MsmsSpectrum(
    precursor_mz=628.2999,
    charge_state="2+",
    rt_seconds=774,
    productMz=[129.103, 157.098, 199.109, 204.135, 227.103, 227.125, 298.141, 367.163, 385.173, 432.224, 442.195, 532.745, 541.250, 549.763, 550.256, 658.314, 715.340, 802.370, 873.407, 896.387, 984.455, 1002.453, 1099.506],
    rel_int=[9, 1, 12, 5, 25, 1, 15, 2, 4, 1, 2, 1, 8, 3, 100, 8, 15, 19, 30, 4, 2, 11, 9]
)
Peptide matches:
* GVPEASGPQ[Deamidated]NNGK - possible
* GVPEASGPQNN[Deamidated]GK - possible
Source protein: Protein SSX5 (SSX5, O60225) | Position in protein: 125-137
Labelled peaks (top candidate): 550.26 [y11^2+], 873.41 [y9], 227.10 [internal PE], 802.37 [y8], 298.14 [internal PEA], 715.34 [y7], 199.11 [internal PE-CO], 1002.45 [y10], 1099.51 [y11], 129.10 [a2], 541.25 [y11-H2O^2+], 658.31 [y6], 204.14 [y2], 385.17 [internal PEAS], 442.20 [internal PEASG], 157.10 [b2], 432.22 [y4]

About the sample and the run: The sample is from Homo sapiens. Proteolysis: trypsin. Method used for fragmentation: HCD.